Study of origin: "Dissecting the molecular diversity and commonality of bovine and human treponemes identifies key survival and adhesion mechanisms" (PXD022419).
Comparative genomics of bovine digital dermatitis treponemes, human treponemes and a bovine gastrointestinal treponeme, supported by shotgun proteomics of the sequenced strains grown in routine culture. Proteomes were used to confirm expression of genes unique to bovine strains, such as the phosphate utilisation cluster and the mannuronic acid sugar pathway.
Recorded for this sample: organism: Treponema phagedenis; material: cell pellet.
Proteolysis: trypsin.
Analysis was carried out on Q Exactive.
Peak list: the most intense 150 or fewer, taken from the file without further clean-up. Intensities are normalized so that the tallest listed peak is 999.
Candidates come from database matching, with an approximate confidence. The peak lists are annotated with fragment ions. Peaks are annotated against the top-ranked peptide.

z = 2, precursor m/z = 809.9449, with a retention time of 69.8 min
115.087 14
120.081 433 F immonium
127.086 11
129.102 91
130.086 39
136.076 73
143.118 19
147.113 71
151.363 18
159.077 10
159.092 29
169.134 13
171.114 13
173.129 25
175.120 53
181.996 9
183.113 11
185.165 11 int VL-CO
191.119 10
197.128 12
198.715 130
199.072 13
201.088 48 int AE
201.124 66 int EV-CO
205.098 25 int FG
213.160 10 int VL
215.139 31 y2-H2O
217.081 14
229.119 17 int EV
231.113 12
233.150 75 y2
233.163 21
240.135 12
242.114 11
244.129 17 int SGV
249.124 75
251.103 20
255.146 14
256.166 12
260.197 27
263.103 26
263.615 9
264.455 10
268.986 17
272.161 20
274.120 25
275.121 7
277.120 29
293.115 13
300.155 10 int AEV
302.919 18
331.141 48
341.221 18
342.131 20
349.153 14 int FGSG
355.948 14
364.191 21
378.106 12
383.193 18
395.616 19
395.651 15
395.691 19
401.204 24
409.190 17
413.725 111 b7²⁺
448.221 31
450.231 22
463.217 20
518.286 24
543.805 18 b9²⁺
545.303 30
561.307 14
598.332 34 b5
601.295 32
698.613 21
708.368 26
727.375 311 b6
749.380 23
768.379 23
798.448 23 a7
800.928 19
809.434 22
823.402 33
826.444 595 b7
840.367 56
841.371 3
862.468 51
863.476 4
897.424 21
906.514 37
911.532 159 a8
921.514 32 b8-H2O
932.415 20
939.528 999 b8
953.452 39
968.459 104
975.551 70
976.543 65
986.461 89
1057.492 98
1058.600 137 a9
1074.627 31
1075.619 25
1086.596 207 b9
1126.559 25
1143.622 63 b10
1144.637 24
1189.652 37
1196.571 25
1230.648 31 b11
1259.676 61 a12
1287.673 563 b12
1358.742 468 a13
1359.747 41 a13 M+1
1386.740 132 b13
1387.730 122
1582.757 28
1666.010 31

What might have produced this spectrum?
RQELAEVLFGSGVIT
Assignment confidence: 0.99

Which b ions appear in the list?
b5, b6, b7, b8, b9, b10, b11, b12 and b13.

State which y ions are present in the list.
y2.

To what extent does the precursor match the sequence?
The m/z calculates to 809.9436, so the error is +1.6 ppm.